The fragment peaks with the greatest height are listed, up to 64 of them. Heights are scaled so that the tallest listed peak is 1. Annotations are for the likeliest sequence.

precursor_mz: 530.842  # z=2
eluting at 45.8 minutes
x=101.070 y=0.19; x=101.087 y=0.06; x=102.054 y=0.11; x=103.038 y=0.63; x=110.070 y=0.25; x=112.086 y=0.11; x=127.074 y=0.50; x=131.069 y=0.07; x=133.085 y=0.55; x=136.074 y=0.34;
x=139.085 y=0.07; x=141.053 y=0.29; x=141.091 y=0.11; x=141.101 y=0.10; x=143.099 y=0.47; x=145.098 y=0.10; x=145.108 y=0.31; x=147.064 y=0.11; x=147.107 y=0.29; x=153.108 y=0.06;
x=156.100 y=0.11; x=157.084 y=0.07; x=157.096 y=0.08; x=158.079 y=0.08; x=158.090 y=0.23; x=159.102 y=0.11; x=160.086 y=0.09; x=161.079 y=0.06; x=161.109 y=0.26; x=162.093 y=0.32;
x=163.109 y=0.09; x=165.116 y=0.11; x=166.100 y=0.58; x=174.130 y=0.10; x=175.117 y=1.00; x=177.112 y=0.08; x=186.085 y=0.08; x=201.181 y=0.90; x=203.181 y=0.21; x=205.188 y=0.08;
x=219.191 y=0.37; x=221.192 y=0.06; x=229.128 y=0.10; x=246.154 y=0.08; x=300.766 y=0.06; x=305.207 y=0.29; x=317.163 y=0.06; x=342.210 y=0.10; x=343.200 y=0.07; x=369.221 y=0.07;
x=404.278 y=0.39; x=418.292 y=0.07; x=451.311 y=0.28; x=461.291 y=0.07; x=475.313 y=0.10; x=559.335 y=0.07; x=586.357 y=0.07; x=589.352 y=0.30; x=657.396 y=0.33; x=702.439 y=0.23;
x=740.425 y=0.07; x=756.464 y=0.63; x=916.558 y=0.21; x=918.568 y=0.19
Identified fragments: 112.086 -> immonium R-NH3, 158.090 -> y1-NH3, 175.117 -> y1, 229.128 -> y2-NH3, 246.154 -> y2, 305.207 -> tag ion, 342.210 -> y3-NH3, 404.278 -> b1, 475.313 -> b2, 586.357 -> y5, 589.352 -> b3, 657.396 -> y6, 702.439 -> b4
Proposed sequence: (itraq8)-VANILAR
ID confidence: firm
Also possible: nothing close
Modifications: an iTRAQ 8-plex tag on the N-terminus
Calculated mass: 1059.6707 Da
Matched intensity: 24%
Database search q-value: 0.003
Protein match: Ejaculatory bulb-specific protein 1 (Ebp, Q9U6L5)
Protein positions: 77-83
Protein's organism: Drosophila melanogaster
Neutral mass: 1059.669 Da
Order taken from the database: none

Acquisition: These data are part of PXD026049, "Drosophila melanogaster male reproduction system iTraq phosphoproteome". Source species: Drosophila melanogaster. Male reproductive systems (testis, accessory gland, ejaculatory duct and bulb) dissected; proteins extracted, digested, iTRAQ-labelled, phosphopeptides enriched with TiO2; LC-MS/MS on Q Exactive HF. The digestion used trypsin. Which instrument and fragmentation? Q Exactive HF and HCD.